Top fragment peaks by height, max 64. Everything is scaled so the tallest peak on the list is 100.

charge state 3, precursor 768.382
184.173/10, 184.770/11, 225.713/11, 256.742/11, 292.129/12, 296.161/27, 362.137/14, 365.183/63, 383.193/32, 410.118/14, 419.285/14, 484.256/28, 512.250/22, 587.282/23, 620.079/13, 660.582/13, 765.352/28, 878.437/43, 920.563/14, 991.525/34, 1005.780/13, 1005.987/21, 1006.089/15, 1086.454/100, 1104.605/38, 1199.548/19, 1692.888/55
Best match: M[+15.9949]SFTQPINEILILNDNFQK and a sodium ion in place of a proton (+21.982 Da), position not fixed by the fragments, probability 40%
Fragment annotation:
765.35 → y6
878.44 → y7
991.53 → y8
1104.61 → y9
1692.89 → y14
1086.45 → b9
1199.55 → b10

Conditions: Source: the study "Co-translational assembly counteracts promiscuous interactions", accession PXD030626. The analysed material came from Saccharomyces cerevisiae. Sample details: material: affinity pull-down eluate. Proteins were digested with trypsin. Instrument | Orbitrap Fusion Lumos. Fragments with a clear isotope pattern were recalculated as singly charged ions.